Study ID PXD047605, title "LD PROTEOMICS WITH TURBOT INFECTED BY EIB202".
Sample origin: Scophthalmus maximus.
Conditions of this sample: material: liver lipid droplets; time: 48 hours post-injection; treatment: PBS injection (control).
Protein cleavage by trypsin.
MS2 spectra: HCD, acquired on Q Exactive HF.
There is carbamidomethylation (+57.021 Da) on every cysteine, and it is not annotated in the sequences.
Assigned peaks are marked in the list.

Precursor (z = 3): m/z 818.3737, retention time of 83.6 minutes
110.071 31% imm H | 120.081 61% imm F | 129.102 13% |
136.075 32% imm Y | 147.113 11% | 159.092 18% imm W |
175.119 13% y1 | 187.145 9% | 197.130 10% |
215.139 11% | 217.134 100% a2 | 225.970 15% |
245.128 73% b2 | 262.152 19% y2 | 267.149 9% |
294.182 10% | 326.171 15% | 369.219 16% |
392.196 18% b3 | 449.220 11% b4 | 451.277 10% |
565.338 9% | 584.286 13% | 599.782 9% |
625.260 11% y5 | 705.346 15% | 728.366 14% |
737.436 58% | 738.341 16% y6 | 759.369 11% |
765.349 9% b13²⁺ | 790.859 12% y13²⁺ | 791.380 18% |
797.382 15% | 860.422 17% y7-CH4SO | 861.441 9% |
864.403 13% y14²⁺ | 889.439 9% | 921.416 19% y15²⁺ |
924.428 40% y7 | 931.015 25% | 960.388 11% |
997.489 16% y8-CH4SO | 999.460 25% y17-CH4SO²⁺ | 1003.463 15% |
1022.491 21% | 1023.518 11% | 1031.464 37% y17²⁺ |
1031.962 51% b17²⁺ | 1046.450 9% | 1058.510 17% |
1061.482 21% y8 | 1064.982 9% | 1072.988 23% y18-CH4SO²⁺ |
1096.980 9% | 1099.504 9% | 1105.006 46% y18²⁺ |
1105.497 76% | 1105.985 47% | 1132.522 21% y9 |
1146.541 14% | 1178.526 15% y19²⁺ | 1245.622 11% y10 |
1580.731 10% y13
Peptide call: PFFGYNFGDYLAHWLSM[Oxidation]ESR
Conf.: 99%
Alternatives: none in contention
Molecular formula: C116H153N27O31S; Explained intensity: 58%; Bond coverage: 16 of 19